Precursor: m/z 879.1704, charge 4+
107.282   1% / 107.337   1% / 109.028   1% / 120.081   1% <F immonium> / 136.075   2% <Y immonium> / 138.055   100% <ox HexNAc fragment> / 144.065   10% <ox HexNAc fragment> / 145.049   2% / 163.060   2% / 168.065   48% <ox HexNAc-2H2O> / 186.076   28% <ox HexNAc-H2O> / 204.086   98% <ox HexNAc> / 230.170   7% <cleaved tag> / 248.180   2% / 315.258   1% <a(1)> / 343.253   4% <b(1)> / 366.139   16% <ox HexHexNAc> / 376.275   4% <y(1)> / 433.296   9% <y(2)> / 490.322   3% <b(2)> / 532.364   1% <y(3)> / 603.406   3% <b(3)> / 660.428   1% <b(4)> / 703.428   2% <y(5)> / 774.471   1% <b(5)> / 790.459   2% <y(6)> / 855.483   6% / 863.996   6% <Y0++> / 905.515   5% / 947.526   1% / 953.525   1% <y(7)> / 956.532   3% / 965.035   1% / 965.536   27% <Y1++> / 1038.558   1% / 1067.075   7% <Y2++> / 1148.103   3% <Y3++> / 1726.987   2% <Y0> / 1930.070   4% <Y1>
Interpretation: [TMT6plex]-LFLGNYSGNVGK[TMT6plex], glycosylated (about 1785 Da of glycan, composition uncertain), taking the precursor as the M+2 isotope peak
Est. probability: 90%
Other contenders: none
Precursor neutral mass: 3512.652 Da

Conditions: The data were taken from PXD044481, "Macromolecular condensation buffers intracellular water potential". Organism of origin: Mus musculus. Recorded for this sample: material: primary lung fibroblasts; tmt channels: control, hypoosmotic, hyperosmotic, low temperature, high temperature (duplicates) mixed in one run. Proteins were cut into peptides with trypsin. Spectra were acquired by HCD fragmentation; the instrument was Q Exactive.